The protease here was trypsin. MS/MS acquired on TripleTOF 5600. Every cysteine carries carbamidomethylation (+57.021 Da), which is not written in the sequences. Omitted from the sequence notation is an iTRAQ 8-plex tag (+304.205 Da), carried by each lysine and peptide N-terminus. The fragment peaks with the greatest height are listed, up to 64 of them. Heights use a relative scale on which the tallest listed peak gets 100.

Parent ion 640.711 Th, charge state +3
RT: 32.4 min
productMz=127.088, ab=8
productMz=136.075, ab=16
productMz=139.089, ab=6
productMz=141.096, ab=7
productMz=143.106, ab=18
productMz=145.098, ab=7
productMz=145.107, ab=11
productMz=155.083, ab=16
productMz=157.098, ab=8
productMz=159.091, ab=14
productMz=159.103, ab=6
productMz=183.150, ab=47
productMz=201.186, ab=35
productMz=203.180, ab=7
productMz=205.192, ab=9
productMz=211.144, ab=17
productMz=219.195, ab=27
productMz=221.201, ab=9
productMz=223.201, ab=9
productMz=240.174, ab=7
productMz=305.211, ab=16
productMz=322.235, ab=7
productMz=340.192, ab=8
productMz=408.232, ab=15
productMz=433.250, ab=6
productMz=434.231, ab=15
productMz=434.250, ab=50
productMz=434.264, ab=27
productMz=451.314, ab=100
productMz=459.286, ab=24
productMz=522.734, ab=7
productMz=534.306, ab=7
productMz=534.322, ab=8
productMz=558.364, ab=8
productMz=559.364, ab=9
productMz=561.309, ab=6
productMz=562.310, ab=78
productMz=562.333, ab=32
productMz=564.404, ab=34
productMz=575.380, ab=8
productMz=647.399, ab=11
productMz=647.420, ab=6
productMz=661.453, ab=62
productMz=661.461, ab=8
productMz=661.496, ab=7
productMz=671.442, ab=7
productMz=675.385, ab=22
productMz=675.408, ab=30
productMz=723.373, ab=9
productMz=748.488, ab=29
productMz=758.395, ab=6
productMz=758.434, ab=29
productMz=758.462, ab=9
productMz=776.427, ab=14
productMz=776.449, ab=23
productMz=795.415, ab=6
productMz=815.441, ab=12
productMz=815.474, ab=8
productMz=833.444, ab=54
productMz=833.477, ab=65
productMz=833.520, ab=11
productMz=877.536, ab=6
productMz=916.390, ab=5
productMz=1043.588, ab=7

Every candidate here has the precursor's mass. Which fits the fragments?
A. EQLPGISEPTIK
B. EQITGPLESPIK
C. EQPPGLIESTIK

Choice B (EQITGPLESPIK).

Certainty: secure, 99%
Peaks accounted for: y1 at 451.314; y2 at 564.404; y3 at 661.453; y4 at 748.488; y5 at 877.536; b1 at 434.250; b2 at 562.310; b3 at 675.408; b4 at 776.449; b5 at 833.477; b7 at 1043.588; b4-H2O at 758.434; b5-H2O at 815.441; a2 at 534.322; a3 at 647.399; int(GP-CO) at 127.088; int(GP) at 155.083; int(PL-CO) at 183.150; int(PL) at 211.144; whole tag at 305.211